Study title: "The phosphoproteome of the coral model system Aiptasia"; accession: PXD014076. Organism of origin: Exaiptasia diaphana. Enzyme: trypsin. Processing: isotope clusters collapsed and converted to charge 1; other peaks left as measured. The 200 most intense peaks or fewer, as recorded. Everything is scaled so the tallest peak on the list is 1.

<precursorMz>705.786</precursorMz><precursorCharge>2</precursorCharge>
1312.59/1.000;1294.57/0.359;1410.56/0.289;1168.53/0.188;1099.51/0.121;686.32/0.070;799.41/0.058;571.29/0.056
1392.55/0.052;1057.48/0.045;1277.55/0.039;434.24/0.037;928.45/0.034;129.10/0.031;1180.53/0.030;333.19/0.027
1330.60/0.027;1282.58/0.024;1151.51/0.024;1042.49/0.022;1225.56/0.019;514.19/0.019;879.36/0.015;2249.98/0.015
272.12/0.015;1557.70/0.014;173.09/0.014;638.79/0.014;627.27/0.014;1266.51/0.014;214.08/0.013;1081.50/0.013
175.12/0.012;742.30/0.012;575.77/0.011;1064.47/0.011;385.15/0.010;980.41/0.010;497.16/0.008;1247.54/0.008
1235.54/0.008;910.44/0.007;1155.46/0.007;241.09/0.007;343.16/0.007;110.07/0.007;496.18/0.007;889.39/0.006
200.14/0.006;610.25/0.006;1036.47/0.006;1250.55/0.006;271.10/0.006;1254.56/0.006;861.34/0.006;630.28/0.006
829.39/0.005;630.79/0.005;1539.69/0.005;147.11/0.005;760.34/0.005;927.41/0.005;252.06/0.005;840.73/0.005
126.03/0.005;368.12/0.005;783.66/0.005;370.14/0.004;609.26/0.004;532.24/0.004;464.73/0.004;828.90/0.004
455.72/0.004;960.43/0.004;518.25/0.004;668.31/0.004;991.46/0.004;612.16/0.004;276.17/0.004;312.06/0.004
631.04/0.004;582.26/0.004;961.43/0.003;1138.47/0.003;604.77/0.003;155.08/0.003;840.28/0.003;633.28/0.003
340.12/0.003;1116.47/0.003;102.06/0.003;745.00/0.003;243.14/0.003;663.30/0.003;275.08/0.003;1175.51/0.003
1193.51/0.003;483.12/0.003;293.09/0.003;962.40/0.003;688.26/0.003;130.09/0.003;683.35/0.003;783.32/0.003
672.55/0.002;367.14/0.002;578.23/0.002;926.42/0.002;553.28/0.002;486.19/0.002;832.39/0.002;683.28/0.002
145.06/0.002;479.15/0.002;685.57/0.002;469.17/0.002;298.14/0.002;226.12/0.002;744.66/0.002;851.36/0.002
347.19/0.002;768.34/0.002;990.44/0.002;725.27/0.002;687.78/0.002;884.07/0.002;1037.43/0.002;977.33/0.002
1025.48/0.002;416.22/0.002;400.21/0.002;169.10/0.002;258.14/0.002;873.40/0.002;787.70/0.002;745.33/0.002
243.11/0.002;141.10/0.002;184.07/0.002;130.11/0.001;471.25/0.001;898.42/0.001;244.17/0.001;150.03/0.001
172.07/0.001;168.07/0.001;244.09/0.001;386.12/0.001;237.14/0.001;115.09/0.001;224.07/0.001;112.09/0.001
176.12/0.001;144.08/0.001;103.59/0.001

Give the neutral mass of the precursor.
Mass (neutral) 1409.557 Da, computed as (m/z − 1.00728) × 2.

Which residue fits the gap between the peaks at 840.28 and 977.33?
gap=137.05; residue=histidine (H); residue mass=137.06

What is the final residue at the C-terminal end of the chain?
Arginine [R].

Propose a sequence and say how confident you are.
SGS[Phospho]GNELDHTGTR, probable, 95%

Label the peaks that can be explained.
m/z 102.06: imm. E
m/z 110.07: imm. H
m/z 112.09: imm. R-NH3
m/z 145.06: b2
m/z 175.12: y1
m/z 176.12: y1 13C
m/z 214.08: b3-H3PO4
m/z 271.10: b4-H3PO4
m/z 276.17: y2
m/z 312.06: b3
m/z 333.19: y3
m/z 385.15: b5-H3PO4
m/z 400.21: y7++
m/z 416.22: y4-H2O
m/z 434.24: y4
m/z 455.72: y8-H2O++
m/z 464.73: y8++
m/z 483.12: b5
m/z 514.19: b6-H3PO4
m/z 553.28: y5-H2O
m/z 571.29: y5
m/z 612.16: b6
m/z 627.27: b7-H3PO4
m/z 668.31: y6-H2O
m/z 686.32: y6
m/z 742.30: b8-H3PO4
m/z 799.41: y7
m/z 840.28: b8
m/z 879.36: b9-H3PO4
m/z 910.44: y8-H2O
m/z 928.45: y8
m/z 977.33: b9
m/z 980.41: b10-H3PO4
m/z 1037.43: b11-H3PO4
m/z 1042.49: y9
m/z 1081.50: y10-H2O
m/z 1099.51: y10
m/z 1138.47: b12-H3PO4
m/z 1168.53: y11-H3PO4
m/z 1225.56: y12-H3PO4
m/z 1266.51: y11
m/z 1410.56: precursor

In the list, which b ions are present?
b2, b3, b5, b6, b8 and b9.

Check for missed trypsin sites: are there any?
No missed cleavages.

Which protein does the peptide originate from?
F-actin-uncapping protein LRRC16A-like (A0A913XXH1), residues 1130 to 1142; it is shared, with other genes numbering 2.